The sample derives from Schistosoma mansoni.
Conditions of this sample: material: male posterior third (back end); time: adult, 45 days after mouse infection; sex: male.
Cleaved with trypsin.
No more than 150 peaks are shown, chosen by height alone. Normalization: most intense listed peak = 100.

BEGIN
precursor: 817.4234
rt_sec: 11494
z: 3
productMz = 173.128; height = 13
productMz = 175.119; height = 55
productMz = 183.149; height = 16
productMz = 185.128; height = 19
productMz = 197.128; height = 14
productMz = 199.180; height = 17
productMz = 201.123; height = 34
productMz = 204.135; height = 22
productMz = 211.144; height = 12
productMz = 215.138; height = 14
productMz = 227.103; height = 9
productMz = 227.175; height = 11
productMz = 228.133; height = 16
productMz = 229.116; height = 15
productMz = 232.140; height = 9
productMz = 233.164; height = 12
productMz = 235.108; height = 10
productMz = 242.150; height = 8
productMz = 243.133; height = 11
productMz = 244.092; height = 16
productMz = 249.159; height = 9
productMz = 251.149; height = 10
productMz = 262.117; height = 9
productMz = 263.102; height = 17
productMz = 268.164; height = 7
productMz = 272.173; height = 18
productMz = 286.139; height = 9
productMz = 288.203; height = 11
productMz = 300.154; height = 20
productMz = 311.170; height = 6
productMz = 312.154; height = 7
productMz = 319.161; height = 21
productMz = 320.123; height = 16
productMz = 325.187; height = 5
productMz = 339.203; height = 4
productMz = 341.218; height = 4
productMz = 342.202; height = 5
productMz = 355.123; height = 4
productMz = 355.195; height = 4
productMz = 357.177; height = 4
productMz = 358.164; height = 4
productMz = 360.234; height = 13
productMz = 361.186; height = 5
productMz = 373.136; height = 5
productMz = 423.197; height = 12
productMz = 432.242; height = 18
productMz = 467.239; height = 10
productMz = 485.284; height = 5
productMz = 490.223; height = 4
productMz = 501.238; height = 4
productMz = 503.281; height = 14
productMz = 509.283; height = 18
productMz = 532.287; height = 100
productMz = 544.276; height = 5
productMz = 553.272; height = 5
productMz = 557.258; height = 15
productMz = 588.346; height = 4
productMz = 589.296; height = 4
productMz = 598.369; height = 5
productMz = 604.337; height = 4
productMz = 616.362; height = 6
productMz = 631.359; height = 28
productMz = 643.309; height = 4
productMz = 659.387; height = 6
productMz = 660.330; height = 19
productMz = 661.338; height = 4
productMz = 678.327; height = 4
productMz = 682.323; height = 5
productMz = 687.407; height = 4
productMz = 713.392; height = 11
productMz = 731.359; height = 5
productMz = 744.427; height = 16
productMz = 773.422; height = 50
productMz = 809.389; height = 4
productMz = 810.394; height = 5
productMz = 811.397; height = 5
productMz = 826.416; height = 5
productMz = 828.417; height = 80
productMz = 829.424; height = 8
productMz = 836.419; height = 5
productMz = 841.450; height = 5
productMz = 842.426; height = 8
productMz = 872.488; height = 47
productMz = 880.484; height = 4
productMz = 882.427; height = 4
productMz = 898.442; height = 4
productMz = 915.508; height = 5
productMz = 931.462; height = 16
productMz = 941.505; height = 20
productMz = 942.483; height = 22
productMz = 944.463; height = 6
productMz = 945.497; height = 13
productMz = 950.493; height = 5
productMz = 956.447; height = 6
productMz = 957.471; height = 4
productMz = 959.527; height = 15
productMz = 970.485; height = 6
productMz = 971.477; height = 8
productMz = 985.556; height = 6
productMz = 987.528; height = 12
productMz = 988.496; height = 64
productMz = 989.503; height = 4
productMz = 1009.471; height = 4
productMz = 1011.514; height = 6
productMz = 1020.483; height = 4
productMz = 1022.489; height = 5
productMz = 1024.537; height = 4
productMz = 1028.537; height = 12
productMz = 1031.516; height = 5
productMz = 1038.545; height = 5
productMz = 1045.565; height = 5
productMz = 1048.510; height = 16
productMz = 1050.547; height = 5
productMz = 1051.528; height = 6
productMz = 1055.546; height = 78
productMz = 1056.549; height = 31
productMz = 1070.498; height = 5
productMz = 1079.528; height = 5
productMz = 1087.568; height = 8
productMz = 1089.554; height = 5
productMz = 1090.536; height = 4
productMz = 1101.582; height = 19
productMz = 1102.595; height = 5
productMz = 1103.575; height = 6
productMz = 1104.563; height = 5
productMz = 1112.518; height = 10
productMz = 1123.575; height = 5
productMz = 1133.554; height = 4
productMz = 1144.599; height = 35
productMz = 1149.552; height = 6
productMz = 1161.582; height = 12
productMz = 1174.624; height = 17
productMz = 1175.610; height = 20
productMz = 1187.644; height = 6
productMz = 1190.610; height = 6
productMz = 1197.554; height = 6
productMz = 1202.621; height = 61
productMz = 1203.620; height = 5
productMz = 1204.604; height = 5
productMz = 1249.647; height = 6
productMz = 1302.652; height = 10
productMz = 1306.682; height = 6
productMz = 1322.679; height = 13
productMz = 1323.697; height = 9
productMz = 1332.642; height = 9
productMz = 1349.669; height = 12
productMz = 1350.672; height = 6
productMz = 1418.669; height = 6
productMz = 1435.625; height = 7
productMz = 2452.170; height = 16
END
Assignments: y2 +GK 204.14, y3 +D 319.16, y4 +L 432.24, y5 +A 503.28, y6 +L 616.36, y7 +A 687.41, y9 +DE 931.46, y10 +G 988.50, y11 +I 1101.58, b5 485.28, b6 +L 598.37, b7 +D 713.39, b8 +D 828.42, b9 +L 941.51, b10 +N 1055.55, b11 +F 1202.62, b12 +F 1349.67, b16²⁺ 882.43, y10-H2O 970.49, y10-NH3 971.48, b8-H2O 810.39, b12-NH3 1332.64, b15-NH3²⁺ 809.39, a11 1174.62, internal-GLD 286.14, internal-ALD 300.15, internal-ALDG 357.18, internal-GDEA 373.14, b8-H2O M+1 811.40, b8 M+1 829.42, y10 M+1 989.50, b10 M+1 1056.55, y11 M+1 1102.60, b11 M+1 1203.62, b12 M+1 1350.67
Ranking:
  RLGTGLDDLNFFIGDEALALDGK (99%)
Molecular formula: C109H172N28O36 | Calculated monoisotopic mass: 2449.2489 Da | Bond coverage: 16 of 22 | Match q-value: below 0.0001 | Source protein: Prolyl oligopeptidase (S09 family) (A0A3Q0KVF2) | Protein positions: 50-72 | Taxon: Schistosoma mansoni
Looks chimeric with: SAADM(+15.99)VLADDNFNSIVLAVEEGR, charge 3, m/z 818.06; its peaks: y1 175.12, y2 232.14, y4 490.22, y5 589.30, y6 660.33, y8 872.49